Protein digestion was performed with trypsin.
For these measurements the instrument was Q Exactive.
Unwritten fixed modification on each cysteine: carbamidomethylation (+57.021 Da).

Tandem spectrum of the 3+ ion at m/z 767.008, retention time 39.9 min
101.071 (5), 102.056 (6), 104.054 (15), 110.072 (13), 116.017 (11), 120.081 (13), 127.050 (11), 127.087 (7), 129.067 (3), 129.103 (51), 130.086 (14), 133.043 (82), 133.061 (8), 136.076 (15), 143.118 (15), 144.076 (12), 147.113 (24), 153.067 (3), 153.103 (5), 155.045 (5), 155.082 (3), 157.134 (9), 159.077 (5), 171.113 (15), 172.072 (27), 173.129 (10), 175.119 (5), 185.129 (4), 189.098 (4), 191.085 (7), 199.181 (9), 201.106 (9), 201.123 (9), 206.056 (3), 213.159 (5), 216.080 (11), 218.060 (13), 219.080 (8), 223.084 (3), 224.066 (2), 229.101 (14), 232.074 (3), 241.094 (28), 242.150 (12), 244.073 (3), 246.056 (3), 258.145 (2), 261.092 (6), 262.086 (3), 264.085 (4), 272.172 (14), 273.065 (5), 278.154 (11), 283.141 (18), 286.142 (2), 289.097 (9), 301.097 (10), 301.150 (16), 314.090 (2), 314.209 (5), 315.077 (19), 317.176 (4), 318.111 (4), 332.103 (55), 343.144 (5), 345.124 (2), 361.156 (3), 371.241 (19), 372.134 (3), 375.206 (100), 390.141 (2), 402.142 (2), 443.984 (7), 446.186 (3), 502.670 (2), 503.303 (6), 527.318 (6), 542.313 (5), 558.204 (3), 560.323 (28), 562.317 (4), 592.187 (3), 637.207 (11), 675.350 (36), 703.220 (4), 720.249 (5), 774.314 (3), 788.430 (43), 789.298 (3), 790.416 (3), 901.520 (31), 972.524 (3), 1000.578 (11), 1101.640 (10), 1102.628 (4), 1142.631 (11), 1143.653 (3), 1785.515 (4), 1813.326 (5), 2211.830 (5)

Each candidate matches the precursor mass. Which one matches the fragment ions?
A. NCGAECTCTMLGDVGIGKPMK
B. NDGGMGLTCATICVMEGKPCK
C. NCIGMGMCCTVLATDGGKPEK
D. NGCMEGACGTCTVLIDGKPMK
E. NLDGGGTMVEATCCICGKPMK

NGCMEGACGTCTVLIDGKPMK (D).

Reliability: near certain
Ion assignments: 375.21 = y3, 133.04 = imm C(cam), 332.10 = b3, 129.10 = y1-H2O, 788.43 = y7, 675.35 = y6, 901.52 = y8, 560.32 = y5, 172.07 = b2, 147.11 = y1, 315.08 = b3-NH3, 301.15 = internal-DGK, 104.05 = imm M, 130.09 = y1-NH3, 229.10 = internal-PM, 218.06 = internal-GC, 144.08 = a2, 278.15 = y2, 1000.58 = y9, 173.13 = internal-TV-CO, 1101.64 = y10, 201.12 = internal-TV, 201.11 = internal-PM-CO, 289.10 = internal-GAC, 261.09 = internal-ME, 503.30 = y4, 102.06 = imm E, 542.31 = y10-H2O 2+, 159.08 = internal-GT, 720.25 = b7, 343.14 = internal-CTV-H2O, 314.21 = internal-TVL, 101.07 = internal-GA-CO, 213.16 = internal-VL, 155.05 = b2-NH3, 703.22 = b7-NH3, 318.11 = internal-MEG, 129.07 = internal-GA, 592.19 = b5, 244.07 = internal-TC-H2O, 262.09 = internal-TC, 361.16 = internal-CTV, 232.07 = internal-AC, 314.09 = b3-H2O, 286.14 = internal-IDG